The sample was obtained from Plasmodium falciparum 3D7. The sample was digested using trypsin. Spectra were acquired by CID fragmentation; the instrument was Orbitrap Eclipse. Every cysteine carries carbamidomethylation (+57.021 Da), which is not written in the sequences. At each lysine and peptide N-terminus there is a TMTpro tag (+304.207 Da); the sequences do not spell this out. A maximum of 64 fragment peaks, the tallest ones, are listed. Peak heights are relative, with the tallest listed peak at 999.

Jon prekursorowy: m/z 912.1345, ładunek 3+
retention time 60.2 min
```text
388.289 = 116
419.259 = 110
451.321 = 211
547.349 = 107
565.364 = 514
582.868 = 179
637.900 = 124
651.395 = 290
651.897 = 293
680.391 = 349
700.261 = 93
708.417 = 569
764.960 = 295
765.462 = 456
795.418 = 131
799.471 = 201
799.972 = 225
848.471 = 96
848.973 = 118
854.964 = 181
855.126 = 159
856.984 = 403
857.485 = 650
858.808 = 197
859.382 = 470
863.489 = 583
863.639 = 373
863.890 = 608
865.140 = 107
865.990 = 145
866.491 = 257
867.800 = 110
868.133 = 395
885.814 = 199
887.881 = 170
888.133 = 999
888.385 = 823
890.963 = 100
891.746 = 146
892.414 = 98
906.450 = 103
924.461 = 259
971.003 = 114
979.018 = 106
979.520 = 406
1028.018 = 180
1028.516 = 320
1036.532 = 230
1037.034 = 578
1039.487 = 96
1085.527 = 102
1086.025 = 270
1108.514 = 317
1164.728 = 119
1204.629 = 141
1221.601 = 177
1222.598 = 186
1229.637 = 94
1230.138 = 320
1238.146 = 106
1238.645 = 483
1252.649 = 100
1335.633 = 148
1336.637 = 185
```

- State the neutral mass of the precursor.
  First m/z − 1.00728, then × 3: 2733.382 Da.

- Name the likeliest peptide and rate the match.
  KIENAHNLS(+79.97)DEDDNK
How sure: 99%
Competing matches: none found

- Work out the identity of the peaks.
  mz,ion
451.321,y1
565.364,y2
680.391,y3
795.418,y4
924.461,y5
1039.487,y6
547.349,b4^2
1164.728,b5
582.868,b5^2
651.395,b6^2
708.417,b7^2
764.960,b8^2
1085.527,b13^2
1108.514,y7-H3PO4
1221.601,y8-H3PO4
1335.633,y9-H3PO4
799.471,b9-H3PO4^2
856.984,b10-H3PO4^2
979.018,b12-H3PO4^2
1036.532,b13-H3PO4^2
651.897,b6^2 isotope
765.462,b8^2 isotope
799.972,b9-H3PO4^2 isotope
857.485,b10-H3PO4^2 isotope
1222.598,y8-H3PO4 isotope
1336.637,y9-H3PO4 isotope